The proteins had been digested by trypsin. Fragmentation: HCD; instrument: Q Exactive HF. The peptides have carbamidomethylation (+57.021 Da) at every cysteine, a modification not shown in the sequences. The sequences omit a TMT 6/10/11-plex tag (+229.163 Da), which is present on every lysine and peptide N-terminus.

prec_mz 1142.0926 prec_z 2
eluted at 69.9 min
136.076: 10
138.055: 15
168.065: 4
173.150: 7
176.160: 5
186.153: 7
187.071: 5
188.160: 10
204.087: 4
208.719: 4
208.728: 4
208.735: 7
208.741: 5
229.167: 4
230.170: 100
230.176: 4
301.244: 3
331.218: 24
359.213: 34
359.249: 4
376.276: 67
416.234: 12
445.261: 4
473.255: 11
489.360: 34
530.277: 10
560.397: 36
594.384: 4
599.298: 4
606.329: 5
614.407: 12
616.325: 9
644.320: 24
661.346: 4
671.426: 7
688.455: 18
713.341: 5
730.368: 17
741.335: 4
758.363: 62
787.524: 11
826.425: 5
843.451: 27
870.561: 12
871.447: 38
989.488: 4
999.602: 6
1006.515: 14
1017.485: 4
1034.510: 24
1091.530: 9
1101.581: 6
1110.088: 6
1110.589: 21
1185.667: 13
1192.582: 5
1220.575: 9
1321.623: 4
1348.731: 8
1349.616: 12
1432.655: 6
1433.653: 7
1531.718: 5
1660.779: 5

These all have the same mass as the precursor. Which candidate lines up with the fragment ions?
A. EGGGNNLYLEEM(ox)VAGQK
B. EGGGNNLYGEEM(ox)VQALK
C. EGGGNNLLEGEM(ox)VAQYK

EGGGNNLYGEEM(ox)VQALK, labeled B.

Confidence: 99%
Assigned peaks:
- imm. Y, 136.076
- int GE, 187.071
- whole tag, 230.170
- a(1), 331.218
- b(1), 359.213
- y(1)-NH3, 359.249
- y(1), 376.276
- b(2), 416.234
- a(3), 445.261
- b(3), 473.255
- y(2), 489.360
- b(4), 530.277
- y(3), 560.397
- y(9)-H2O^2+, 616.325
- b(5), 644.320
- y(4)-NH3, 671.426
- y(4), 688.455
- a(6), 730.368
- b(6)-NH3, 741.335
- b(6), 758.363
- y(5), 787.524
- a(7), 843.451
- y(6)-CH4SO, 870.561
- b(7), 871.447
- y(7)-CH4SO, 999.602
- a(8), 1006.515
- b(8)-NH3, 1017.485
- b(8), 1034.510
- b(9), 1091.530
- precursor-CH4SO^2+, 1110.088
- y(9)-CH4SO, 1185.667
- a(10), 1192.582
- b(10), 1220.575
- a(11), 1321.623
- y(10)-CH4SO, 1348.731
- b(11), 1349.616
- b(12)-CH4SO, 1432.655
- b(12)-CH4SO isotope, 1433.653
- b(13)-CH4SO, 1531.718